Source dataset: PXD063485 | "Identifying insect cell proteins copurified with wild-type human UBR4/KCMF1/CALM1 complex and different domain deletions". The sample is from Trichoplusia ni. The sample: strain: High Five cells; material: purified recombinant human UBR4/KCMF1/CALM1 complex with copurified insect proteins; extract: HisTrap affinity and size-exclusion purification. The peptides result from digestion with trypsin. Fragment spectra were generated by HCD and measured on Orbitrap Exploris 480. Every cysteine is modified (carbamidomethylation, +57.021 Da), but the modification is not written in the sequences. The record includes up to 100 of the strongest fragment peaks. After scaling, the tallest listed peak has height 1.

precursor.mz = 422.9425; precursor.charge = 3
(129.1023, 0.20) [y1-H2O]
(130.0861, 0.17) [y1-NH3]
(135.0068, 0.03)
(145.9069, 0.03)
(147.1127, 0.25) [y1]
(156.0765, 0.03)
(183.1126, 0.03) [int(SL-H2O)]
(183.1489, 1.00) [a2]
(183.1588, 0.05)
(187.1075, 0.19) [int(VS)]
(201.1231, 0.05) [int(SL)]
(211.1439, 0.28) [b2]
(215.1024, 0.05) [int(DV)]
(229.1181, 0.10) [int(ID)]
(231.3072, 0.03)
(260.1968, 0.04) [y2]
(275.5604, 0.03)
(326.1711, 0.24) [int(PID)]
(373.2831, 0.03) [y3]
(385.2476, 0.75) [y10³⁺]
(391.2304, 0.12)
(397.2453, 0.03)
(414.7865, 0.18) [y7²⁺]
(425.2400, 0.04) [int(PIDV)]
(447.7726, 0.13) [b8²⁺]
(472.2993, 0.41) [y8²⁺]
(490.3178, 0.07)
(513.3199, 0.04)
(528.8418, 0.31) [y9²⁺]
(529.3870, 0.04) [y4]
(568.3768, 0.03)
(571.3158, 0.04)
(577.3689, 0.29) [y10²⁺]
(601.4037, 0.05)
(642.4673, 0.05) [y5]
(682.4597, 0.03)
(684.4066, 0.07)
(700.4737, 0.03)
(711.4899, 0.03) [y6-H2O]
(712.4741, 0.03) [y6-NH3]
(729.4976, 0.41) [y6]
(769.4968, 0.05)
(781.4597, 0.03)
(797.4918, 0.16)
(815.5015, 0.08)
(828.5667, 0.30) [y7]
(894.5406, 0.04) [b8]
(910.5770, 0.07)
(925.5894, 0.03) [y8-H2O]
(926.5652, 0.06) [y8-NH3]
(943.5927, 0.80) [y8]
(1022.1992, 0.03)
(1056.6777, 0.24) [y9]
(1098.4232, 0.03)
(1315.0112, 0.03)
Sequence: IPIDVSLRLLK
Estimated confidence: 0.99
Mods: none | Chemical formula: C59H107N15O15 | Monoisotopic mass: 1265.8071 Da | Mass error: -1.1 ppm | Share of listed intensity explained: 85% | Bonds covered: 10 of 10 | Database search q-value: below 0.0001 | From protein: Integrator complex subunit 11 (LOC113503714, A0A7E5WN83) | Position in protein: 452-462 | Taxon: Trichoplusia ni | Precursor neutral mass: 1265.806 Da